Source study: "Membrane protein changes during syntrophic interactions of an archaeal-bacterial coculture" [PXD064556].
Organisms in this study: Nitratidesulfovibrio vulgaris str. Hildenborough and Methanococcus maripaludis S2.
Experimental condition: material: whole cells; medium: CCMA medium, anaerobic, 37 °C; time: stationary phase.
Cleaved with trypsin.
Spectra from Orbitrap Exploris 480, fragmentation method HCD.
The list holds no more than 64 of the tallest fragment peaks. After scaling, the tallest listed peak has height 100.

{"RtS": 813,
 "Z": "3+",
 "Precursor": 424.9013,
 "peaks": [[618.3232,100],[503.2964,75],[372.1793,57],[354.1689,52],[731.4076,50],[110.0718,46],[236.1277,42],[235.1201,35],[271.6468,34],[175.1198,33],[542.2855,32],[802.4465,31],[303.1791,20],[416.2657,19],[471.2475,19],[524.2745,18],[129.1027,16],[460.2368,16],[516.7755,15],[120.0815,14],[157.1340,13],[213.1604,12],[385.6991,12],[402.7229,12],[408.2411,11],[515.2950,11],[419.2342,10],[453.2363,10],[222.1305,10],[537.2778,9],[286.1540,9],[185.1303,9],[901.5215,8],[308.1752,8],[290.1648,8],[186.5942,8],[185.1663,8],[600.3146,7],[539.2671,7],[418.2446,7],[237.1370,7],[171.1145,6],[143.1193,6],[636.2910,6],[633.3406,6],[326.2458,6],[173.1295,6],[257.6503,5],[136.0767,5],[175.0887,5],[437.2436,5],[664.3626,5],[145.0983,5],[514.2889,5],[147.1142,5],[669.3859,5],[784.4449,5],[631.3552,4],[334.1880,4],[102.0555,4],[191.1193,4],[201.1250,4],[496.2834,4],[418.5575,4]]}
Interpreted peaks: 175.1198 [y1 +R]; 303.1791 [y2 +Q]; 416.2657 [y3 +L]; 503.2964 [y4 +S]; 618.3232 [y5 +D]; 731.4076 [y6 +L]; 802.4465 [y7 +A]; 901.5215 [y8 +V]; 235.1201 [b2 +HP]; 372.1793 [b3 +H]; 186.5942 [b3^2]; 471.2475 [b4 +V]; 236.1277 [b4^2]; 542.2855 [b5 +A]; 271.6468 [b5^2]; 385.6991 [b7^2 +LD]; 286.1540 [y2-NH3]; 600.3146 [y5-H2O]; 354.1689 [b3-H2O]; 453.2363 [b4-H2O]; 524.2745 [b5-H2O]; 514.2889 [a5]; 143.1193 [int. VA-CO]; 157.1340 [int. AL-CO]; 171.1145 [int. VA]; 173.1295 [int. SL-CO]; 185.1303 [int. AL]; 201.1250 [int. SL]; 237.1370 [int. HV]; 308.1752 [int. HVA]; 334.1880 [int. PHV]; 633.3406 [int. PHVALD]; 110.0718 [immonium H]
Possible peptides: {"HPHVALDSLQR": 0.99}
Modified residues: none | Elemental formula: C55H89N19O16 | Precursor error: +6.7 ppm | Share of listed intensity explained: 77% | Bond coverage: 9 of 10 | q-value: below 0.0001 | Observed mass: 1271.682 Da | Order not shown by the fragments: H1-P2